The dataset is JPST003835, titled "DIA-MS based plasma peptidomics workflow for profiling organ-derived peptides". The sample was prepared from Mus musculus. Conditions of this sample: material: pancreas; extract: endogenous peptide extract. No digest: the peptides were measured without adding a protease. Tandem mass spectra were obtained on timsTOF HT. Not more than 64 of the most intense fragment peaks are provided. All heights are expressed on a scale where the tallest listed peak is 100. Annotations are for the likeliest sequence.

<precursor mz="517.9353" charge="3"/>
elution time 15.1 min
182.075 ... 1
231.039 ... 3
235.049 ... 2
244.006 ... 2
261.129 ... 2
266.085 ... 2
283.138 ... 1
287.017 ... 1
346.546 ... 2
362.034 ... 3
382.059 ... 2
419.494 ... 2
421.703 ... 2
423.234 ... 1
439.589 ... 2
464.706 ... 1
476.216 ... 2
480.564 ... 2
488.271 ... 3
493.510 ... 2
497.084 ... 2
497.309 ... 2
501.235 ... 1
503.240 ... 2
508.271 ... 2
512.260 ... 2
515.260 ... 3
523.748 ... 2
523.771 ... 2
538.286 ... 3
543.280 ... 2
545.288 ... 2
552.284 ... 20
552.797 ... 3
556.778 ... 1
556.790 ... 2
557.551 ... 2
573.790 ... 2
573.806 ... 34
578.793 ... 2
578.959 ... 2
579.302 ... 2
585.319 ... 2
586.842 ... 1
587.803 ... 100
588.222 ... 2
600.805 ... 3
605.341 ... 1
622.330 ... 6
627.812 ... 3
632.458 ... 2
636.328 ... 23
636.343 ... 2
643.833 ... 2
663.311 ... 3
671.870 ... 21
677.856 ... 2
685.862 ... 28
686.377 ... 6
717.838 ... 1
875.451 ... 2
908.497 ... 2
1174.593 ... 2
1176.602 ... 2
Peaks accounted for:
587.80	b12++
685.86	b14++
636.33	b13++
552.28	b11++
515.26	b10-NH3++
663.31	b6+
627.81	b13-NH3++
543.28	b11-H2O++
578.79	b12-H2O++
523.77	b10++
1174.59	b12+
545.29	y11++
512.26	parent-NH3+++
283.14	b3-NH3+
Rank 1: KGNYAERVGAGAPVY (very strong)
Molecular formula: C69H106N20O21
Monoisotopic mass: 1550.7841 Da
Precursor error: -0.0 ppm
Bonds covered: 7 of 14
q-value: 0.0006
Residues whose order the peaks leave open: K1-Y4, A5-E6, R7-A10